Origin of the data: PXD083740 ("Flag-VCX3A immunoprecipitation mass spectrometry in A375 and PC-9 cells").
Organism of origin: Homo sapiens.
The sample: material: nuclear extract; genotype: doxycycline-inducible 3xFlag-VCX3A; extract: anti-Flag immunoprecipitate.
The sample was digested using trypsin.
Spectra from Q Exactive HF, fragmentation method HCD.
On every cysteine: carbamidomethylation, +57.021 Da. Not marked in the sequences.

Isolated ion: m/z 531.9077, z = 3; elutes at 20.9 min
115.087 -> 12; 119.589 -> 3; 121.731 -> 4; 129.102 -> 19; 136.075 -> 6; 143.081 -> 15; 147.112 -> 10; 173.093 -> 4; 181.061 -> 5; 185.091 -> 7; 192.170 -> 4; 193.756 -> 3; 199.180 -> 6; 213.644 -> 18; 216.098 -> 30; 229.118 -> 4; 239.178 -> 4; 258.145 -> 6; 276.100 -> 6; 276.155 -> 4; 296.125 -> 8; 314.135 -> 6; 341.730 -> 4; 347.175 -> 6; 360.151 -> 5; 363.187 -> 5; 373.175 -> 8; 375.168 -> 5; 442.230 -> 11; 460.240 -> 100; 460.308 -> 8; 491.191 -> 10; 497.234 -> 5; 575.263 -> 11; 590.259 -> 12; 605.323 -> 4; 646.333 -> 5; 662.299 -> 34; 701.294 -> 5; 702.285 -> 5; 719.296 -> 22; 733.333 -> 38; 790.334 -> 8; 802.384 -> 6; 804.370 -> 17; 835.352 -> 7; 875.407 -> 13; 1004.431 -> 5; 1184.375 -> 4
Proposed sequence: SQMSGVEAAASDPSEK 99%
PTMs: none; Formula: C63H104N18O28S; Precursor error: +1.5 ppm; Matched intensity: 77%; Bond coverage: 12 of 15; Residues whose order the peaks leave open: S1-Q2, M3-G5
Labelled peaks: 115.087: int AA-28, 129.102: y1-18, 143.081: int AA, 147.112: y1, 173.093: y3-18^2+, 185.091: int PS, 216.098: b2, 229.118: int VE, 258.145: y2-18, 276.100: int MSG, 276.155: y2, 296.125: int PSE-18, 314.135: int PSE, 363.187: y3, 375.168: int MSGV, 442.230: y4-18, 460.240: y4, 491.191: b5, 575.263: y5, 590.259: b6, 662.299: y6, 701.294: b7-18, 719.296: b7, 733.333: y7, 790.334: b8, 804.370: y8, 875.407: y9